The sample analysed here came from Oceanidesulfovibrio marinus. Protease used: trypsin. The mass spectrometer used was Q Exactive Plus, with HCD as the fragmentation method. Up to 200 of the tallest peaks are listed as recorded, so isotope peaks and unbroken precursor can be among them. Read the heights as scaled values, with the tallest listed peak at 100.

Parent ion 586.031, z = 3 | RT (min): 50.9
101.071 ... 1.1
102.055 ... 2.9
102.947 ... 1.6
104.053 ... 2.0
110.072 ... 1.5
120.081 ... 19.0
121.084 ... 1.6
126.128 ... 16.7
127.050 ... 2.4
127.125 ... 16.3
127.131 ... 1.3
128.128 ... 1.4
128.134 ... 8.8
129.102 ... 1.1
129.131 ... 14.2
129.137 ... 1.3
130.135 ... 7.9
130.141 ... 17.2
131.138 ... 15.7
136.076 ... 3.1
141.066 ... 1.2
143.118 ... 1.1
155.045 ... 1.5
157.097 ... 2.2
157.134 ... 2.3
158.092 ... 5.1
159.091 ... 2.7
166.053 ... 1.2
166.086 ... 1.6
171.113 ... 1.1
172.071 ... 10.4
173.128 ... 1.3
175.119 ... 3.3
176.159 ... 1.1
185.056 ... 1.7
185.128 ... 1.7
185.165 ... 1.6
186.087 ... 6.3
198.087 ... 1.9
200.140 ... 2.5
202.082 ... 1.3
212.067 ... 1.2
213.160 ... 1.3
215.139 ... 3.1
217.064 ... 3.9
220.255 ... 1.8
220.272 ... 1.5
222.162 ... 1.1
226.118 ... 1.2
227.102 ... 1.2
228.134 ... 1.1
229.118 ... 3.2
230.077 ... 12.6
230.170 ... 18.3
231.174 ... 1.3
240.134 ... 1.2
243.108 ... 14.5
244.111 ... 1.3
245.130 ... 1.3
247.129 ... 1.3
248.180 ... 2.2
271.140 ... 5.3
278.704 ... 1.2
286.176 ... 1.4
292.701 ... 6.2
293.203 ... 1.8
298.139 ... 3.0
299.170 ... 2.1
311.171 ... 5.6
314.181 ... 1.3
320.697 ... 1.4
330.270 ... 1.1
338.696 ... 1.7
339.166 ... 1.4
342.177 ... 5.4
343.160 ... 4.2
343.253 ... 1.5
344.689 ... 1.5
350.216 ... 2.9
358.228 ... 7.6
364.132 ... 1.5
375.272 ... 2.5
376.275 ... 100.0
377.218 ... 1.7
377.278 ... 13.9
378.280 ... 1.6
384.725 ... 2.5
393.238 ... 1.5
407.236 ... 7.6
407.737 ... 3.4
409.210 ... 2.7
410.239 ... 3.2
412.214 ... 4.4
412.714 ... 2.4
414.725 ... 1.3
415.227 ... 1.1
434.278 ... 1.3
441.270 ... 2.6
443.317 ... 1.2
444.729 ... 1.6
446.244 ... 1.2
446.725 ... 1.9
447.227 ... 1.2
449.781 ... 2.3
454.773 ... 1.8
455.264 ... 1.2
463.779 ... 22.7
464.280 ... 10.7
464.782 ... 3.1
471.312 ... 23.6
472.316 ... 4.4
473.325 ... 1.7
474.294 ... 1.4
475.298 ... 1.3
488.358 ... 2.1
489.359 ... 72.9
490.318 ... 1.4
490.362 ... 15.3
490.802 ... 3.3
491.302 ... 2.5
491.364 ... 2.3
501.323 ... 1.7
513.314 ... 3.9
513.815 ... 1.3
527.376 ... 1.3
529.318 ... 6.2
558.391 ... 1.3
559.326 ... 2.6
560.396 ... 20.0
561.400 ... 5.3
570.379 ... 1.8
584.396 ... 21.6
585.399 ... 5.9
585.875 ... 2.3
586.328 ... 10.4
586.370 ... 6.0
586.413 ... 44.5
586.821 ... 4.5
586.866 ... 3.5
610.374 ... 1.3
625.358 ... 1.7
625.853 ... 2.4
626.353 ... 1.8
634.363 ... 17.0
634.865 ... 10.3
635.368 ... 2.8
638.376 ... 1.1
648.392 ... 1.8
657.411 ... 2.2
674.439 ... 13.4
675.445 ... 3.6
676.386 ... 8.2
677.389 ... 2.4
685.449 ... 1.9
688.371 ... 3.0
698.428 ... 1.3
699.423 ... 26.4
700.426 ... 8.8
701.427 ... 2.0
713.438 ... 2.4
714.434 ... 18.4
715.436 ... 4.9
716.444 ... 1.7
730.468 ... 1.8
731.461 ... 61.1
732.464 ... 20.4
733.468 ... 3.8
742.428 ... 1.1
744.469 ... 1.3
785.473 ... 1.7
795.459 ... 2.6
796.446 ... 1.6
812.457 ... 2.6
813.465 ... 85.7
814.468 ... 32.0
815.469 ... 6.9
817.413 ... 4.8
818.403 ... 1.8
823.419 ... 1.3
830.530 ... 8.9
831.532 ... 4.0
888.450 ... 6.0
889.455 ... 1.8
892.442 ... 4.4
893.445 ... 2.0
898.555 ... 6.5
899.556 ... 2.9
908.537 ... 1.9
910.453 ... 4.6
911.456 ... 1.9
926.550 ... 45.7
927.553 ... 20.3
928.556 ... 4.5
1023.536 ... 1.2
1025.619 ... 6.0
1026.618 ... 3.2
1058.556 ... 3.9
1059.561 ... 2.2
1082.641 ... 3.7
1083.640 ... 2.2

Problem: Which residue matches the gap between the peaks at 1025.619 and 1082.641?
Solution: Observed 57.022, residue mass 57.021, matched to glycine (G).

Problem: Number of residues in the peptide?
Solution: Residues: 12.

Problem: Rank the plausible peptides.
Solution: (+229.16)-QILDNLVGNAIK(+229.16) (very strong)

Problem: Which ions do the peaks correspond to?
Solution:
* 376.275 = y1
* 813.465 = b5
* 489.359 = y2
* 731.461 = y5
* 926.550 = b6
* 814.468 = b5 M+1
* 699.423 = b4
* 471.312 = b2
* 584.396 = b3
* 732.464 = y5 M+1
* 927.553 = b6 M+1
* 560.396 = y3
* 714.434 = y5-NH3
* 230.170 = tag ion
* 130.141 = reporter ion
* 126.128 = reporter ion
* 127.125 = reporter ion
* 131.138 = reporter ion
* 490.362 = y2 M+1
* 243.108 = int. GNA
* 129.131 = reporter ion
* 377.278 = y1 M+1
* 674.439 = y4
* 230.077 = int. DN
* 172.071 = int. GN
* 830.530 = y6
* 128.134 = reporter ion
* 700.426 = b4 M+1
* 130.135 = reporter ion
* 358.228 = b1
* 815.469 = b5 M+2
* 898.555 = a6
* 186.087 = int. NA
* 1025.619 = b7
* 585.399 = b3 M+1
* 342.177 = int. VGNA
* 271.140 = int. VGN
* 561.400 = y3 M+1
* 158.092 = int. NA-CO
* 715.436 = y5-NH3 M+1
* 928.556 = b6 M+2
* 472.316 = b2 M+1
* 343.160 = int. LDN
* 831.532 = y6 M+1
* 733.468 = y5 M+2
* 1082.641 = b8
* 675.445 = y4 M+1
* 229.118 = int. LD
* 1026.618 = b7 M+1
* 899.556 = a6 M+1
* 795.459 = b5-H2O
* 200.140 = int. NL-CO
* 157.134 = int. AI-CO
* 491.364 = y2 M+2
* 157.097 = int. VG
* 657.411 = y4-NH3
* 1083.640 = b8 M+1
* 299.170 = int. NAI
* 701.427 = b4 M+2
* 908.537 = b6-H2O
* 185.128 = int. AI
* 716.444 = y5-NH3 M+2
* 785.473 = a5
* 796.446 = b5-NH3
* 185.165 = int. LV-CO
* 378.280 = y1 M+2
* 128.128 = reporter ion
* 202.082 = int. DN-CO
* 213.160 = int. LV
* 127.131 = reporter ion
* 231.174 = tag ion M+1
* 129.137 = reporter ion
* 244.111 = int. GNA M+1
* 443.317 = a2
* 101.071 = immonium Q
* 129.102 = int. VG-CO
* 228.134 = int. NL